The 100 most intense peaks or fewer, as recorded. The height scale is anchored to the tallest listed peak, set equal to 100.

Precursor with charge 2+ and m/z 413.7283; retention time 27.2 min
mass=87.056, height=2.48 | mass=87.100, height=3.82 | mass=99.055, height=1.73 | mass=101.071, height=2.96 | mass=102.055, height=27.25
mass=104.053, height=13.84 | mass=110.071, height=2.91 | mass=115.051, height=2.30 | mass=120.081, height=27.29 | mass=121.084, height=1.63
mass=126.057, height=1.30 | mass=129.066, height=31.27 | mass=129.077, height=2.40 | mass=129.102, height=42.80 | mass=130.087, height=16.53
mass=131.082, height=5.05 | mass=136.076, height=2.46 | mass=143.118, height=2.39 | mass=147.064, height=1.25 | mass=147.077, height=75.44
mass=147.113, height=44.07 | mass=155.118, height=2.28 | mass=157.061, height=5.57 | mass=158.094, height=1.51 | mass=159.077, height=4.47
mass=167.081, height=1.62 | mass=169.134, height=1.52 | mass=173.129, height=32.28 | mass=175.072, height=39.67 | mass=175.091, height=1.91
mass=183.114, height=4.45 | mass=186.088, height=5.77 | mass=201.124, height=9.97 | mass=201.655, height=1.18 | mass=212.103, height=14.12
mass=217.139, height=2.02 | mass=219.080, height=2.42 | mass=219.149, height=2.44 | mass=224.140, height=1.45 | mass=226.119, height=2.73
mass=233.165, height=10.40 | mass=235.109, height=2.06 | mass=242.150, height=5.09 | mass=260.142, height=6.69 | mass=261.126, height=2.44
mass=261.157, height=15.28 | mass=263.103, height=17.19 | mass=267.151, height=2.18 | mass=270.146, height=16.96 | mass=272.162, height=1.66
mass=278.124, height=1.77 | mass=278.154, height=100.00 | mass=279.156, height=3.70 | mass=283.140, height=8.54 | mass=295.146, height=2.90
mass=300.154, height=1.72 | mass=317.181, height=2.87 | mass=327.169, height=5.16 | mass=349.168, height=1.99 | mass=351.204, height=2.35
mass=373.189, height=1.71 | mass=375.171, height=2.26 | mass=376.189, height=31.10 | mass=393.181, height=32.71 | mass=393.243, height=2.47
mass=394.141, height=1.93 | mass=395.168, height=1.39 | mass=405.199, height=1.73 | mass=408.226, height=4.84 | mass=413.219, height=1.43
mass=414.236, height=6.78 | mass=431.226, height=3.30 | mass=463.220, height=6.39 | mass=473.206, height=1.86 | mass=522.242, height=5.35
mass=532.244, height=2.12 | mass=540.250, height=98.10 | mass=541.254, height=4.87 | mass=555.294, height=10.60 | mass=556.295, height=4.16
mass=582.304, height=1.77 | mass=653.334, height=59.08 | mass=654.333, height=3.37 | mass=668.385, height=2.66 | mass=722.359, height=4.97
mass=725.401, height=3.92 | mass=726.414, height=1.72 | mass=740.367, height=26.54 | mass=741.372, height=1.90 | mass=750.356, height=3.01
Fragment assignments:
- 147.113: y1
- 261.157: y2
- 408.226: y3
- 555.294: y4
- 278.154: y4^2
- 668.385: y5
- 725.401: y6
- 159.077: b2
- 272.162: b3
- 129.102: y1-H2O
- 130.087: y1-NH3
- 131.082: a2
- 87.056: N immonium
- 120.081: F immonium
- 121.084: F immonium isotope
- 556.295: y4 isotope
Possible peptides:
1) TGIFFNK [0.99]
Molecular formula: C40H59N9O10
Error: +4.3 ppm
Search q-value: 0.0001
Measured neutral mass: 825.442 Da
Order taken from the database: none
Likely also present: SSIFDMK, 2+, precursor 414.20. Ions: b2 175.072, y3 393.181, y4 540.250, y5 653.334, y6 740.367

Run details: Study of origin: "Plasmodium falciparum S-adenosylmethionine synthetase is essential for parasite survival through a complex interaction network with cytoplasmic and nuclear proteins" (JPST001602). Proteolysis was carried out with trypsin. Tandem mass spectra were obtained by HCD.